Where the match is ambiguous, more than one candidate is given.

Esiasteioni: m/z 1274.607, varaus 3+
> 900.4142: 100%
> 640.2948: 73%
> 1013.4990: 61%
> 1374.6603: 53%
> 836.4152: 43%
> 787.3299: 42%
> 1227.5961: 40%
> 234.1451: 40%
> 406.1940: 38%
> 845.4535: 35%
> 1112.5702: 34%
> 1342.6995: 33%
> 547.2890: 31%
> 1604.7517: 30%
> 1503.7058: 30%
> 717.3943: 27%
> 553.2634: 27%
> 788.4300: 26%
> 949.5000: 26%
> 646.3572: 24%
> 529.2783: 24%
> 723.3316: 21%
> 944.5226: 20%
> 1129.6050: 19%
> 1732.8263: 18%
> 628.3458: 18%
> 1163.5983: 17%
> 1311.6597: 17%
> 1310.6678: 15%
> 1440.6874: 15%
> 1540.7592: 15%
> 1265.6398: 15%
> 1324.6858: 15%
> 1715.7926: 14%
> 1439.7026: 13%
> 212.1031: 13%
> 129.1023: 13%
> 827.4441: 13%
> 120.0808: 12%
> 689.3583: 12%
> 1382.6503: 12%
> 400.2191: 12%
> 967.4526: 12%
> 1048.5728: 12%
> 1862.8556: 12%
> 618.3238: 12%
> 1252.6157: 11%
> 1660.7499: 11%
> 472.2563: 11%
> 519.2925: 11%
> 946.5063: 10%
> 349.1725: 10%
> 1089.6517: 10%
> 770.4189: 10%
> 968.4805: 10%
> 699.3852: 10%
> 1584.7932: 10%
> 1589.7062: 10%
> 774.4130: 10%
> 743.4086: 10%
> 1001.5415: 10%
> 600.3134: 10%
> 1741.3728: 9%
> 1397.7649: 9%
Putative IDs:
* FGVTAAVAAGVGGAVSVGSADSEEQTEFDVILM[Oxidation]SFGDSK (prob. 0.99)
Modifications: oxidation on M33 | Molecular formula: C165H257N41O61S | Monoisotopic mass: 3820.7989 Da | Order not shown by the fragments: F1-A6, G13-A14, V15-E24, S38-K39
Assigned peaks:
234.1451,y2+
349.1725,y3+
406.1940,y4+
553.2634,y5+
640.2948,y6+
787.3299,y7+
900.4142,y8+
1013.4990,y9+
1112.5702,y10+
1227.5961,y11+
1374.6603,y12+
1503.7058,y13+
1604.7517,y14+
1732.8263,y15+
547.2890,b6+
646.3572,b7+
717.3943,b8+
788.4300,b9+
845.4535,b10+
944.5226,b11+
1001.5415,b12+
1129.6050,b14+
129.1023,y1-H2O+
723.3316,y7-CH4SO+
836.4152,y8-CH4SO+
949.5000,y9-CH4SO+
1048.5728,y10-CH4SO+
1163.5983,y11-CH4SO+
1310.6678,y12-CH4SO+
1439.7026,y13-CH4SO+
1540.7592,y14-CH4SO+
1715.7926,y15-NH3+
529.2783,b6-H2O+
628.3458,b7-H2O+
699.3852,b8-H2O+
770.4189,b9-H2O+
827.4441,b10-H2O+
519.2925,a6+
120.0808,immonium F
1311.6597,y12-CH4SO+ M+1
1440.6874,y13-CH4SO+ M+1

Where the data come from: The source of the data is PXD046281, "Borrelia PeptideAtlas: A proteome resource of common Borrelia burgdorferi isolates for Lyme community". The sample comes from Borreliella burgdorferi. The sample: run type: fraction series; strain: B31-5A4; extract: total proteome, high pH reversed-phase fractionation; fraction: fraction 9.